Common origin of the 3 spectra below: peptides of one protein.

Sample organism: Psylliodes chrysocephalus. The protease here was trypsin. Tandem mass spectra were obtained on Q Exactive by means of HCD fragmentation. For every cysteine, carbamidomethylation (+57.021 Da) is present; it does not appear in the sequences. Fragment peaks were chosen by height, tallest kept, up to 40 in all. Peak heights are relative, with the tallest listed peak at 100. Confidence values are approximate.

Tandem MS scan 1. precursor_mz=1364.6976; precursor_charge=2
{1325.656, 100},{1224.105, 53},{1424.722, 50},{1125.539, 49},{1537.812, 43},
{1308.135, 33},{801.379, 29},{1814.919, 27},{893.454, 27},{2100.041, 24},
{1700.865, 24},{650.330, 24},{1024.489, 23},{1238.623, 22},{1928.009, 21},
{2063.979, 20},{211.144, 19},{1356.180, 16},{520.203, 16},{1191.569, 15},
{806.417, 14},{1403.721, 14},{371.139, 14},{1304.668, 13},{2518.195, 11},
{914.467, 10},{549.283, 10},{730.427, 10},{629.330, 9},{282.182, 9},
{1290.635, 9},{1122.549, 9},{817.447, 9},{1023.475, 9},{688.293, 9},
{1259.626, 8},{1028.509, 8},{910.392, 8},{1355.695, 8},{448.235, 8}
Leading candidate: IPAPSYGDLNYLVSLTMSGVTTCLR (0.90)
Marked peaks:
ion	m/z
b2	211.14
b3	282.18
y3	448.24
int PSYGD	520.20
y4	549.28
b6	629.33
y5	650.33
b8	801.38
y7	806.42
y8	893.45
b9	914.47
y9	1024.49
b10	1028.51
y10	1125.54
b11	1191.57
y22(2+)	1224.11
y11	1238.62
y23(2+)	1259.63
b12	1304.67
y24(2+)	1308.14
y12	1325.66
precursor-H2O(2+)	1355.70
precursor-NH3(2+)	1356.18
b13	1403.72
y13	1424.72
y14	1537.81
y15	1700.87
y16	1814.92
y17	1928.01
y19	2100.04

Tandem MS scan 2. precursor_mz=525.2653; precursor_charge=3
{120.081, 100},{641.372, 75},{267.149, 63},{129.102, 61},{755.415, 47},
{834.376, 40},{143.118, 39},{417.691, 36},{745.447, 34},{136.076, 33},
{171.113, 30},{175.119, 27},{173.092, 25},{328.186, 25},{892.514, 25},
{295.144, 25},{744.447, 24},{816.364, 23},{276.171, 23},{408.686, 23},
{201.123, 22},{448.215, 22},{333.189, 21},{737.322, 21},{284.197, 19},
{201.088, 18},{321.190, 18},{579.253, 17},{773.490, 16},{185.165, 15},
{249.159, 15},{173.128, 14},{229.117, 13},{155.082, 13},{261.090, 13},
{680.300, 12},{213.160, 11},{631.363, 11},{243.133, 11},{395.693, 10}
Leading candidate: AVLVDLEPGTMDSAR (0.90)
Marked peaks:
ion	m/z
a2	143.12
b2	171.11
y1	175.12
b3	284.20
int LVD	328.19
y3	333.19
y8-H2O(2+)	408.69
y8(2+)	417.69
y4	448.22
y5	579.25
y6	680.30
y7	737.32
y8-H2O	816.36
y8	834.38

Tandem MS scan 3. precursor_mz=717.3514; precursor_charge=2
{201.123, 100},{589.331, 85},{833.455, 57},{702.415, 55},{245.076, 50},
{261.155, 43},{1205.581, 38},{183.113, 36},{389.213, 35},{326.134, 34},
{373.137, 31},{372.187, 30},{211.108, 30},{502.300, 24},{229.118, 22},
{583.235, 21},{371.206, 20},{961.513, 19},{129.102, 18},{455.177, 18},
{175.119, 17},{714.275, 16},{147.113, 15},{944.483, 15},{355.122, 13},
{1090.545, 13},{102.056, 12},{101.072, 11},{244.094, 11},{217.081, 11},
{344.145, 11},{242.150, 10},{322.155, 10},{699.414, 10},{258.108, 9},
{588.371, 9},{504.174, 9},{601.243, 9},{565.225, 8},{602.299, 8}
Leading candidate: EVDEQMLSIQNK (0.99)
Marked peaks:
ion	m/z
immonium Q	101.07
a1	102.06
y1-H2O	129.10
y1	147.11
a2	201.12
b2-H2O	211.11
int DE-CO	217.08
b2	229.12
int IQ	242.15
int DE	245.08
int EQ	258.11
y2	261.16
b3-H2O	326.13
b3	344.15
int DEQ-H2O	355.12
y3-H2O	371.21
y3-NH3	372.19
int DEQ	373.14
y3	389.21
b4-H2O	455.18
y4	502.30
int DEQM	504.17
b5-H2O	583.24
y5	589.33
b5	601.24
y6	702.42
b6-H2O	714.28
y7	833.46
y8-NH3	944.48
y8	961.51
y9	1090.55
y10	1205.58

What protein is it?
Tubulin beta chain (PSYICH_LOCUS1766, A0A9P0CFZ7).

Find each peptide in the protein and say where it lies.
AVLVDLEPGTMDSAR (63-77), IPAPSYGDLNYLVSLTMSGVTTCLR (217-241), EVDEQMLSIQNK (325-336).

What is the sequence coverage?
12% of the sequence (52 out of 449 residues).